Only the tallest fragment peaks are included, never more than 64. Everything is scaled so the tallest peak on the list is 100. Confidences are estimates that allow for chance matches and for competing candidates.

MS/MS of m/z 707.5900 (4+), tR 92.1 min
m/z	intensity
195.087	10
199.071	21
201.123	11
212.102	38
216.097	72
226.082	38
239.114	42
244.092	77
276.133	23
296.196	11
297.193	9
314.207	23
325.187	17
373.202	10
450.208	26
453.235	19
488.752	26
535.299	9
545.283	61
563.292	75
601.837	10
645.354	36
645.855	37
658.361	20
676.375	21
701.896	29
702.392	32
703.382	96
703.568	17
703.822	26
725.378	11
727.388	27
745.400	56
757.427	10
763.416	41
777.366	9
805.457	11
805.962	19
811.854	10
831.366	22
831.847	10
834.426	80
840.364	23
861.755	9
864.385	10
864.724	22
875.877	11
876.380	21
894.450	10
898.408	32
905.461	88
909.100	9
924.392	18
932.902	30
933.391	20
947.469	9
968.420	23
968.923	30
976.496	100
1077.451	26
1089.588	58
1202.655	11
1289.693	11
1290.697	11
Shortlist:
1. NEMNC[Carbamidomethyl]KEDQFQLSLLAAMGNTQRK via the M+1 peak (fairly confident)
Modifications: carbamidomethylation on C5
Molecular formula: C116H192N36O40S3
Bond coverage: 9 of 23
Measured neutral mass: 2826.331 Da (M+1 peak)
Residues whose order the peaks leave open: N1-E2, M3-Q11, G19-K24
Peak assignments: 201.123 int. LS; 216.097 a2; 226.082 b2-H2O; 244.092 b2; 276.133 int. QF; 296.196 int. LSL-H2O; 314.207 int. LSL; 453.235 y8(2+); 488.752 y9(2+); 601.837 y11(2+); 645.354 y12(2+); 645.855 y12(2+) isotope; 701.896 y13(2+); 702.392 y13(2+) isotope; 703.382 y6; 834.426 y7; 861.755 y22(3+); 905.461 y8; 976.496 y9; 1089.588 y10; 1202.655 y11; 1289.693 y12; 1290.697 y12 isotope

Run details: Species sampled: Homo sapiens. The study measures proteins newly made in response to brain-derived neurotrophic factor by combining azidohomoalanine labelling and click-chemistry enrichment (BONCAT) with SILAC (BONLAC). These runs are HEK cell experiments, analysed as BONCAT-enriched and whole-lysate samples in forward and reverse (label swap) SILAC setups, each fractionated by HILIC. Recorded for this sample: material: cultured cells; fraction: HILIC fraction 13. The proteins underwent trypsin digestion. Method used for fragmentation: HCD.